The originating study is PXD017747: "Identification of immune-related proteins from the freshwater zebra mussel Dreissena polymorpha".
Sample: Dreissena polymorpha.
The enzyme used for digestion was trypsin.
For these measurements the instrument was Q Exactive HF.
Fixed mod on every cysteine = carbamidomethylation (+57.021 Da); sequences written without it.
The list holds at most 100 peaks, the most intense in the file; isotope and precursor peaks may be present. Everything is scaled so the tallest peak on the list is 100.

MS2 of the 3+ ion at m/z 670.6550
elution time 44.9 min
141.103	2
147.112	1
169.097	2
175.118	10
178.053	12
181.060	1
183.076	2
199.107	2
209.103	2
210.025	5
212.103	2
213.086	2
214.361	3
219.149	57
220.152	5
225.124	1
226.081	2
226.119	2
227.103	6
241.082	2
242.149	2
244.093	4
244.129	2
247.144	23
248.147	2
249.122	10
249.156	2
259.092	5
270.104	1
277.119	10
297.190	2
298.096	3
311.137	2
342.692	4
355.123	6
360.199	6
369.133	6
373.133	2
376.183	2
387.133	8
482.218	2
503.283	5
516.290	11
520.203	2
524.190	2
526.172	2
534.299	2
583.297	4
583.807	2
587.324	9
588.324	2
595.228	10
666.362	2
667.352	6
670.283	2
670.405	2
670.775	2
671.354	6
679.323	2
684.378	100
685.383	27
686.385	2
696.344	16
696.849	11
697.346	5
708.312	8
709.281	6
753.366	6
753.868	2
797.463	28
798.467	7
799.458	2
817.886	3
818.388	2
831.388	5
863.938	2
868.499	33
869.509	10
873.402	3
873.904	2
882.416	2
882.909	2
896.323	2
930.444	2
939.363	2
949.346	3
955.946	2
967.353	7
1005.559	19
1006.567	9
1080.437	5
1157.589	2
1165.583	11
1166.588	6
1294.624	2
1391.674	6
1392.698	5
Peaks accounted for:
y1 +R 175.118
y3 +GQ 360.199
y5 +GV 516.290
y6 +A 587.324
y7 +P 684.378
y7++ 342.692
y8 +L 797.463
y9 +A 868.499
y10 +H 1005.559
y10++ 503.283
y11 +C 1165.583
y11++ 583.297
y12 +E 1294.624
y13 +P 1391.674
y13++ 696.344
y14++ +N 753.366
y15++ +E 817.886
y16++ +E 882.416
y17++ +F 955.946
b2 +VF 247.144
b3 +E 376.183
y7-NH3 667.352
y16-H2O++ 873.402
a2 219.149
int. PA-CO 141.103
int. PA 169.097
int. PE-CO 199.107
int. HA 209.103
int. NP 212.103
int. EN-H2O 226.081
int. PAG 226.119
int. PE 227.103
int. EE-H2O 241.082
int. EN 244.093
int. FE-CO 249.122
int. EE 259.092
int. CH-CO 270.104
int. FE 277.119
int. CH 298.096
int. EEN-H2O 355.123
int. CHA 369.133
int. EEN 373.133
int. PEC 387.133
int. CHAL 482.218
int. FEEN 520.203
int. PECH 524.190
int. PECHA 595.228
int. PECHAL 708.312
a2 M+1 220.152
b2 M+1 248.147
y6 M+1 588.324
y7 M+1 685.383
y7 M+2 686.385
y13++ M+1 696.849
y13++ M+2 697.346
y14++ M+1 753.868
y8 M+1 798.467
y15++ M+1 818.388
y9 M+1 869.509
y16-H2O++ M+1 873.904
y10 M+1 1006.567
y11 M+1 1166.588
Possible peptides:
1) VFEENPECHALPAGVGQR (near certain, 99%)
Monoisotopic mass: 2008.9425 Da
Bonds covered: 15 of 17
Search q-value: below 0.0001
Order not fixed by the main ion series: G14-V15, G16-Q17